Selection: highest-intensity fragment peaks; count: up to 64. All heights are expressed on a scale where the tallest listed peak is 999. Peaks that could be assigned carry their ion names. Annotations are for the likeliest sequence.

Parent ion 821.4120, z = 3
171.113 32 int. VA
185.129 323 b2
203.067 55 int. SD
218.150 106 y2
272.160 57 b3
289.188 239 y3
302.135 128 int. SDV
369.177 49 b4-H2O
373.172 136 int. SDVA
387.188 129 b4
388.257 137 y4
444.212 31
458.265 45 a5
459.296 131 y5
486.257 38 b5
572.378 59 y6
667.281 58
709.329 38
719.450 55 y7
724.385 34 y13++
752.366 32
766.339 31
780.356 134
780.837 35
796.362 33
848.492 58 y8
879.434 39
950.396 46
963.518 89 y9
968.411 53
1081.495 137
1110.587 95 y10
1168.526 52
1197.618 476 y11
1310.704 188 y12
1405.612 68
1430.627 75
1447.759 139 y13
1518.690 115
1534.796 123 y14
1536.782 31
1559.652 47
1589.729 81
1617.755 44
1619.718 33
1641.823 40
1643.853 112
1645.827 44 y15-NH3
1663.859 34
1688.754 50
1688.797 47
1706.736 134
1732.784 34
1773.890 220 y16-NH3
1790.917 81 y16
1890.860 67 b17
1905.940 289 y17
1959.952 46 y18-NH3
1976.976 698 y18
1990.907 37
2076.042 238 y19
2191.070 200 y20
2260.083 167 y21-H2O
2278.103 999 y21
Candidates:
1. AISDVADQQSHISFDEFLAVAAK, 99%
Modified residues: none | Molecular formula: C109H168N28O37 | Precursor mass error: +0.7 ppm | Share of listed intensity explained: 78% | Backbone bonds with an ion: 19 of 22 | Measured neutral mass: 2461.214 Da | Order not shown by the fragments: A1-I2, A22-K23

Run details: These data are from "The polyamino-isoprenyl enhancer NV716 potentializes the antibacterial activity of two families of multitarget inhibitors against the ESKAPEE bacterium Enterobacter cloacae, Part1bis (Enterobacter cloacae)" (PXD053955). The biological material was derived from Enterobacter cloacae. Experimental condition: strain: ATCC 23355; material: cell lysate; extract: streptavidin enrichment of click-labelled proteins. Proteolysis: trypsin. Mass spectrometer: Q Exactive Plus. Fragments with a clear isotope pattern were recalculated as singly charged ions.